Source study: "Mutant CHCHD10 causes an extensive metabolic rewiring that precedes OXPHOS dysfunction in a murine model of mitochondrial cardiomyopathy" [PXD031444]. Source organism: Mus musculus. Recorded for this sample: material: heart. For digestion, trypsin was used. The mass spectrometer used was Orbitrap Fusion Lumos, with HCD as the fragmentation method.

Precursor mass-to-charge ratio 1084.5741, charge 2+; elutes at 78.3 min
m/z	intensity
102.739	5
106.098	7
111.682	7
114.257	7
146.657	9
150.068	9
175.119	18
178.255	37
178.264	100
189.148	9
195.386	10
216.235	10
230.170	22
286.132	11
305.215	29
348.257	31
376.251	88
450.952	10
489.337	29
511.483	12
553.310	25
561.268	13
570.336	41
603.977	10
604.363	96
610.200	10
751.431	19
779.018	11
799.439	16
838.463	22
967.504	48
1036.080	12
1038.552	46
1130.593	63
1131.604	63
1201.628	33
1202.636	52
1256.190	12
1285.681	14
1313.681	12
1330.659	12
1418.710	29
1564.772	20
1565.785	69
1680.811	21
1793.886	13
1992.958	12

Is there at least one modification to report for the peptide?
Yes, the peptide has a TMTpro tag on the N-terminus.

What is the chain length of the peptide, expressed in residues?
Residue count: 17.

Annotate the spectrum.
175.119 [y1], 305.215 [tag ion], 348.257 [a1], 376.251 [b1], 489.337 [b2], 553.310 [y5-NH3], 561.268 [int(PSFTQ)], 570.336 [y5], 604.363 [b3], 751.431 [b4], 799.439 [y7], 838.463 [b5], 967.504 [b6], 1130.593 [y10], 1131.604 [y10 M+1], 1201.628 [y11], 1564.772 [y14]

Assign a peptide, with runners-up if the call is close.
(tmtpro)-ALDFSEAPSFTQPLANR, almost certain

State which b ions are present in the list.
b1, b2, b3, b4, b5 and b6.

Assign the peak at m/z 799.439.
That's y7 at m/z 799.439, in other words the last 7 residues (TQPLANR), charge 1+.